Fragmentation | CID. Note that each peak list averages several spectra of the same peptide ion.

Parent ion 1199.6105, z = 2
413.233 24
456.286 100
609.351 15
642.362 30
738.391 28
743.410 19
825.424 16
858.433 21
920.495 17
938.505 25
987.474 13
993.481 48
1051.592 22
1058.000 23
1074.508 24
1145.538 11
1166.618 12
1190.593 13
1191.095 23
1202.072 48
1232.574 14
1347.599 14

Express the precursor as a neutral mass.
The m/z less the proton mass (1.00728), all multiplied by 2, is 2397.206 Da.

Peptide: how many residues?
22 residues in total.

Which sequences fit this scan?
- ALVEPVESLLDSASEDTWPAIR, probability 99%

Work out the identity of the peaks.
456.29: y4, 642.36: y5 +W, 743.41: y6 +T, 858.43: y7 +D, 987.47: y8 +E, 1074.51: y9 +S, 1145.54: y10 +A, 1232.57: y11 +S, 1347.60: y12 +D, 993.48: y18++, 1058.00: y19++ +E, 413.23: b4, 609.35: b6 +PV, 738.39: b7 +E, 825.42: b8 +S, 938.51: b9 +L, 1051.59: b10 +L, 1166.62: b11 +D, 920.50: b9-H2O, 1190.59: precursor-H2O++, 1191.10: precursor-H2O++ 13C

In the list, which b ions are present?
b4, b6, b7, b8, b9, b10 and b11.

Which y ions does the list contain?
y4, y5, y6, y7, y8, y9, y10, y11, y12, y18 and y19.